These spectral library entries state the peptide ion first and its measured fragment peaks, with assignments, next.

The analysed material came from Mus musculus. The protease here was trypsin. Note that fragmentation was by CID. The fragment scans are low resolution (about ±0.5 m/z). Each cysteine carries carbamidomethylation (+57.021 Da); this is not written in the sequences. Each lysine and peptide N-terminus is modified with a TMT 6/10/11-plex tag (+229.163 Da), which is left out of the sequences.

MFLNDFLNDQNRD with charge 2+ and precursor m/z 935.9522
1) (361.1, 76) b1
2) (508.2, 135) b2
3) (514.2, 78) y4-H2O
4) (515.2, 115) y4-NH3
5) (532.2, 351) y4
6) (621.2, 119) b3
7) (735.2, 97) b4
8) (761.1, 100) y6
9) (842.9, 74)
10) (850.3, 936) b5
11) (851.2, 132) b5 iso1
12) (860.7, 83)
13) (865.1, 85)
14) (869.4, 330) b12²⁺
15) (874.3, 101) y7
16) (876.9, 77)
17) (878.3, 326)
18) (900.8, 125)
19) (902.7, 192)
20) (904.2, 116)
21) (909.4, 417)
22) (914.5, 103)
23) (917.9, 111)
24) (920.2, 96)
25) (927.3, 879) parent-H2O²⁺
26) (988.2, 159)
27) (989.0, 86)
28) (997.5, 124) b6
29) (1011.2, 112)
30) (1012.1, 200)
31) (1021.4, 999) y8
32) (1110.5, 217) b7
33) (1136.3, 124) y9
34) (1224.5, 72) b8
35) (1250.5, 166) y10
36) (1339.7, 684) b9
37) (1363.5, 117) y11
38) (1510.7, 187) y12
39) (1713.5, 88)
40) (1715.7, 72)
Probability correct: 99%

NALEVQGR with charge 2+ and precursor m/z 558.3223
1) (230.2, 70) y4²⁺
2) (326.1, 28)
3) (344.2, 92) b1
4) (360.1, 26) y3
5) (387.2, 40) a2
6) (393.2, 49)
7) (415.3, 85) b2
8) (450.5, 64)
9) (459.2, 340) y4
10) (460.2, 40) y4 iso1
11) (494.2, 561)
12) (505.6, 39)
13) (523.0, 999)
14) (526.1, 47)
15) (528.4, 155) b3
16) (531.8, 65)
17) (537.2, 121)
18) (540.3, 145)
19) (542.2, 29)
20) (544.8, 30)
21) (546.3, 36)
22) (549.5, 532) parent-H2O²⁺
23) (552.2, 85)
24) (588.1, 60) y5
25) (629.1, 26)
26) (656.1, 65)
27) (657.2, 500) b4
28) (658.1, 58) b4 iso1
29) (701.3, 112) y6
30) (756.3, 183) b5
31) (772.2, 127) y7
32) (773.3, 26) y7 iso1
33) (884.2, 117) b6
34) (886.2, 82)
35) (941.2, 70)
36) (957.2, 71)
37) (958.2, 116)
38) (959.3, 148)
39) (960.3, 56)
40) (961.2, 114)
Probability correct: 99%

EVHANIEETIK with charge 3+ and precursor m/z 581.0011
1) (376.2, 631) y1
2) (377.2, 69) y1 iso1
3) (390.7, 352) b5²⁺
4) (412.8, 45)
5) (433.1, 206)
6) (433.8, 45)
7) (447.2, 430) b6²⁺
8) (447.9, 48)
9) (489.2, 255) y2
10) (503.1, 45)
11) (511.8, 685) b7²⁺
12) (528.3, 196)
13) (548.9, 59)
14) (554.7, 514)
15) (559.7, 110)
16) (562.0, 53)
17) (563.3, 109)
18) (564.6, 110) y8-H2O²⁺
19) (567.6, 110) b8-NH3²⁺ or b8-H2O²⁺
20) (568.5, 93)
21) (569.4, 50)
22) (572.0, 82)
23) (574.2, 60)
24) (575.0, 999) parent-H2O³⁺
25) (576.2, 260)
26) (590.2, 300) y3
27) (591.2, 45) y3 iso1
28) (595.1, 60) b3
29) (612.6, 48)
30) (617.9, 600)
31) (626.7, 433) b9²⁺
32) (665.9, 58)
33) (669.0, 48)
34) (674.4, 400) b10-H2O²⁺
35) (683.2, 238)
36) (719.2, 280) y4
37) (720.2, 50) y4 iso1
38) (848.2, 239) y5
39) (849.2, 46) y5 iso1
40) (961.3, 54) y6
Probability correct: 99%